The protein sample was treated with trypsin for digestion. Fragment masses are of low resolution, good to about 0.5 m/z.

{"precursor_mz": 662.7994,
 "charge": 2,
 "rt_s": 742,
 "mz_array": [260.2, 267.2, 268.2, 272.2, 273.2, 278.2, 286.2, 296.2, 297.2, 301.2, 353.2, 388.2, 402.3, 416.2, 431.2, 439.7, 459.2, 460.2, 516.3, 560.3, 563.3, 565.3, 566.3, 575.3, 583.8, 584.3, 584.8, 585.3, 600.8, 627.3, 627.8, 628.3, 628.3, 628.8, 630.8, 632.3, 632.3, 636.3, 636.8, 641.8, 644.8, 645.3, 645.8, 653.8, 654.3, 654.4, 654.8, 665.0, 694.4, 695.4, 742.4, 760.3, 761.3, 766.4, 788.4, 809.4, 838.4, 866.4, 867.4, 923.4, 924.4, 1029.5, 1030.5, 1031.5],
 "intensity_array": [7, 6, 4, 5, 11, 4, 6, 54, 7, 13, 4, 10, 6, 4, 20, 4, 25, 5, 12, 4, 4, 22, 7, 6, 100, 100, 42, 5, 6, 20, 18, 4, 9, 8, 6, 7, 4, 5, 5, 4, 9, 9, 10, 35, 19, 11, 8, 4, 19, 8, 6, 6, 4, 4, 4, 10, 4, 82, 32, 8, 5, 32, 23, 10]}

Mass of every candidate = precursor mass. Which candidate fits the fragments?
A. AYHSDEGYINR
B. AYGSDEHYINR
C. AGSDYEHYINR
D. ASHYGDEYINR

Option D: ASHYGDEYINR.

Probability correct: 99%
Fragment assignments: y2-NH3 at 272.2 | b3-H2O at 278.2 | b3 at 296.2 | y3 at 402.3 | a4 at 431.2 | b4 at 459.2 | b4 isotope at 460.2 | b5 at 516.3 | y4 at 565.3 | y4 isotope at 566.3 | y9^2 at 583.8 | y10^2 at 627.3 | p-H2O^2 at 653.8 | y5 at 694.4 | y5 isotope at 695.4 | b7-H2O at 742.4 | b7 at 760.3 | y6 at 809.4 | y7 at 866.4 | y7 isotope at 867.4 | b8 at 923.4 | b8 isotope at 924.4 | y8 at 1029.5 | y8 isotope at 1030.5